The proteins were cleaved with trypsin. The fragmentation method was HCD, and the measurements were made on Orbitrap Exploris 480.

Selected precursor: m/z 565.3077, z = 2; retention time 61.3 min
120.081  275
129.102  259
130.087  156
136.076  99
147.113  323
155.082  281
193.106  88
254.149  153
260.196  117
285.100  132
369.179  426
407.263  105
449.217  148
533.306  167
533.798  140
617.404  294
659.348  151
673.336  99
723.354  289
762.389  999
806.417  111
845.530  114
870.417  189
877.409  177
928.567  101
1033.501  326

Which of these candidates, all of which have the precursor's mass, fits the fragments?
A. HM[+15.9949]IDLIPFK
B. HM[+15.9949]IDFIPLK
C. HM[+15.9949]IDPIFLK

C; HM[+15.9949]IDPIFLK. The number of matched b and y ions is 4 for A, 6 for B and 8 for C.

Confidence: strong
Peak annotations: 147.113 is y1 | 260.196 is y2 | 407.263 is y3 | 617.404 is y5 | 845.530 is y7 | 285.100 is b2 | 723.354 is b6 | 870.417 is b7 | 129.102 is y1-H2O | 130.087 is y1-NH3 | 449.217 is b4-CH4SO | 659.348 is b6-CH4SO | 806.417 is b7-CH4SO | 533.306 is precursor-CH4SO²⁺ | 120.081 is F immonium